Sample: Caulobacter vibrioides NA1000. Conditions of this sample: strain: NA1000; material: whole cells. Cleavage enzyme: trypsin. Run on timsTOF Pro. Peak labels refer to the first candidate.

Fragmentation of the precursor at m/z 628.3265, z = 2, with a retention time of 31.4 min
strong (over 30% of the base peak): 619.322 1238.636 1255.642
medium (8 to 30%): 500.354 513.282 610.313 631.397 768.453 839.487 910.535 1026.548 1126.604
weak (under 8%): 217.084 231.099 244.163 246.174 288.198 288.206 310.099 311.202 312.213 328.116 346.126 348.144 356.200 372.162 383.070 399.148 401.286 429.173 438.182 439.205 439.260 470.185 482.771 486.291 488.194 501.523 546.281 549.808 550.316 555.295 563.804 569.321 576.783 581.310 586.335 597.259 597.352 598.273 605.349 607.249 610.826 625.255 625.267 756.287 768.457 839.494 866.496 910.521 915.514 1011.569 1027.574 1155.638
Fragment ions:
288.21	y2
401.29	y3
500.35	y4
631.40	y5
768.46	y6
839.49	y7
910.54	y8
513.28	y9^2
1126.60	y10
563.80	y10^2
231.10	b2
346.13	b3
488.19	b5
625.26	b6
756.29	b7
555.30	y10-NH3^2
328.12	b3-H2O
399.15	b4-H2O
470.19	b5-H2O
607.25	b6-H2O
597.26	a6
619.32	precursor-H2O^2
1255.64	precursor
Candidates:
- ETDAAHMVLLR - 99%
Modifications: none | Calculated mass: 1254.6391 Da | Matched intensity: 60% | Bonds covered: 9 of 10 | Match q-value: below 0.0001 | Source protein: EamA domain-containing protein (CCNA_03784, A0A0H3CCJ2) | Protein positions: 29-39 | Protein's organism: Caulobacter vibrioides